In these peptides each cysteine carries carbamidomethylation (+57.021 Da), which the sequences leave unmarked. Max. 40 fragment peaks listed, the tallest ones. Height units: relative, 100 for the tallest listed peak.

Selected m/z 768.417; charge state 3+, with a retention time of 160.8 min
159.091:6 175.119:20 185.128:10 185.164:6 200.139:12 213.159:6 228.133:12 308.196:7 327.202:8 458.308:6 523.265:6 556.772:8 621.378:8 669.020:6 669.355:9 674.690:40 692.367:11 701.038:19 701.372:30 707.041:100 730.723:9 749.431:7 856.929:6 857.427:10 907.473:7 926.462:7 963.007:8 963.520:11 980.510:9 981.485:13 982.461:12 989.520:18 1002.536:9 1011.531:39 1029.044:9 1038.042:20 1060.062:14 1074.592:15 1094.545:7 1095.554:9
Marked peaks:
| m/z | ion |
|---|---|
| 175.119 | y1 |
| 458.308 | y4 |
| 749.431 | y6 |
| 1074.592 | y9 |
| 856.929 | y15++ |
| 963.007 | y17++ |
| 1011.531 | y18++ |
| 674.690 | y18+++ |
| 1060.062 | y19++ |
| 707.041 | y19+++ |
| 730.723 | y20+++ |
| 185.128 | b2 |
| 1002.536 | y18-H2O++ |
| 308.196 | int(PPL) |
| 857.427 | y15++ iso1 |
Shortlist:
* LAPPLVTLLSGEPEVQYVALR plus a calcium ion in place of two protons (+37.947 Da), site not determined (confidence 40%)
Observed mass: 2302.229 Da

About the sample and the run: The origin of the sample is Mus musculus. The study asks how loss of the adaptor protein GRB2 in microglia affects brain development and cerebrospinal fluid homeostasis. Whole brains from control (Grb2 fl/fl) mice and hydrocephalic mice with microglia-specific Grb2 deletion (Cx3cr1-Cre Grb2 fl/fl) were compared by label-free proteomics. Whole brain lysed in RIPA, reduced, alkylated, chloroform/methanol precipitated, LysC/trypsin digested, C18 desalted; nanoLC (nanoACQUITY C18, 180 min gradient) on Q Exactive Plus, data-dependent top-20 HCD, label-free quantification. Experimental condition: material: whole brain; genotype: wild type (Grb2 fl/fl control). Enzymatic digestion was performed using trypsin. Instrument: Q Exactive Plus (fragmentation by HCD).